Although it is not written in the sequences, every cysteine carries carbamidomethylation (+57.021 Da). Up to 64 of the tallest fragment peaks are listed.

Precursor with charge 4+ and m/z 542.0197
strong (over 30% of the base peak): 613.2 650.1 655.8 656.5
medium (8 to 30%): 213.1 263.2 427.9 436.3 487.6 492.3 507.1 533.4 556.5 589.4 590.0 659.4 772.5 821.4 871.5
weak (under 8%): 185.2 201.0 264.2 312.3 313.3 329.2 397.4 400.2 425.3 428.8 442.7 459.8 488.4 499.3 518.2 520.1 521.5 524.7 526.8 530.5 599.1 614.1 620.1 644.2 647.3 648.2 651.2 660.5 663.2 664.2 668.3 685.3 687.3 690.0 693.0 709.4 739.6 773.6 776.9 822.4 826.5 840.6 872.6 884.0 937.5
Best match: AEQAVDLLSLRDPQHDSDR [99%]
Elemental formula: C89H145N29O34
Precursor error: -0.5 ppm
Explained intensity: 47%
Bond coverage: 7 of 18
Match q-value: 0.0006
Precursor neutral mass: 2164.050 Da
Marked peaks: 201.0 (b2), 329.2 (b3), 400.2 (b4), 427.9 (y7++), 492.3 (y4), 499.3 (b5), 556.5 (y14+++), 589.4 (y15+++), 590.0 (b11-H2O++), 613.2 (y16+++), 655.8 (y17+++), 656.5 (b12++), 840.6 (b8)

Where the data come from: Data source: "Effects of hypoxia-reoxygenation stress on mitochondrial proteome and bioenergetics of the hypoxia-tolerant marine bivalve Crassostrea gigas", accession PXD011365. Material from Magallana gigas was analysed. Sample conditions: material: gill mitochondria; extract: phosphoprotein-enriched mitochondrial proteins. The protease used was trypsin. The spectra were recorded with CID fragmentation. Expect fragment mass errors of up to 0.5 m/z.